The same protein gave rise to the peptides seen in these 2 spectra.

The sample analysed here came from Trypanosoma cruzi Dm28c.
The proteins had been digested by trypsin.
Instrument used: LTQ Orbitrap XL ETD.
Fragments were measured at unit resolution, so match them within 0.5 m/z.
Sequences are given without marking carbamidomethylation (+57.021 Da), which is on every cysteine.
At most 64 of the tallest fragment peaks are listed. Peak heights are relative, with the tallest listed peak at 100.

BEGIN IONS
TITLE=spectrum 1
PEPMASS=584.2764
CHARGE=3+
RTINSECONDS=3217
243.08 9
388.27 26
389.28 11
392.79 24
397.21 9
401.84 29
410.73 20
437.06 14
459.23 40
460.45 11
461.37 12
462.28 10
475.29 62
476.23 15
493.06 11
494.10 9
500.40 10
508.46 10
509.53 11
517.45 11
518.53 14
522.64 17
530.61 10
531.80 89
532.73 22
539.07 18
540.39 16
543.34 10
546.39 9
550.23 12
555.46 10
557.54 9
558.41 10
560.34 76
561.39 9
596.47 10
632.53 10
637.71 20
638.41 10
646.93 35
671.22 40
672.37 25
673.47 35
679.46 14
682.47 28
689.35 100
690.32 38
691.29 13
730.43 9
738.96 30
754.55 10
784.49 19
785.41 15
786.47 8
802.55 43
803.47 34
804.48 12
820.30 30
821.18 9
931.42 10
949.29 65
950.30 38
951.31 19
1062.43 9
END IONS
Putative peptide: YAHMDMAELETALQK, 99%
Ion assignments: y3 (388.27) | y7²⁺ or b7-H2O²⁺ (401.84) | b7²⁺ (410.73) | y4 (459.23) | b8²⁺ (475.29) | b9²⁺ (531.80) | y5-NH3 (543.34) | y5 (560.34) | y5 13C (561.39) | b10²⁺ (596.47) | b11-H2O²⁺ (637.71) | b11²⁺ (646.93) | b12-H2O²⁺ (673.47) | b12²⁺ (682.47) | y6 (689.35) | b13²⁺ (738.96) | y7 (802.55) | b7 (820.30) | b7 13C (821.18) | y8 (931.42) | b8 (949.29) | b8 13C (950.30) | b9 (1062.43)

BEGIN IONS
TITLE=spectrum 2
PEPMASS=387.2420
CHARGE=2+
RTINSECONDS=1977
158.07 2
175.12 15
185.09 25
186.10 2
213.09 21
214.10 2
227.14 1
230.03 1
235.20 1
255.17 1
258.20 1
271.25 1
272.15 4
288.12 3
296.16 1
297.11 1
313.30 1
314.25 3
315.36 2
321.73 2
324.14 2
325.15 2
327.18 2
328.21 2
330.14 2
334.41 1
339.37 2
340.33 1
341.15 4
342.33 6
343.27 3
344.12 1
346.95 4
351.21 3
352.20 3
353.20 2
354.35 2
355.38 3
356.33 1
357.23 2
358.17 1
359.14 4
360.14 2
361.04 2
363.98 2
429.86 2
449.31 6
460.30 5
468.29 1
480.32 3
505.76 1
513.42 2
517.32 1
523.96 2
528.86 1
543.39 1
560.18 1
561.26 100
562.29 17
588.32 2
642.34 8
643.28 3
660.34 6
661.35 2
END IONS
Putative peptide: IVTLAEK, 98%
Ion assignments: a2 (185.09) | b2 (213.09) | b3 (314.25) | y4 (460.30) | b5-H2O (480.32) | y5 (561.26) | y5 13C (562.29) | y6-H2O (642.34) | y6 (660.34) | y6 13C (661.35)

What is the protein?
2-amino-3-ketobutyrate coenzyme A ligase, mitochondrial (TCDM_09537, V5BEA8).

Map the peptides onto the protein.
YAHMDMAELETALQK (162-176), IVTLAEK (203-209).

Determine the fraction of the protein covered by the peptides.
Sequence coverage: 22/404 residues, 5%.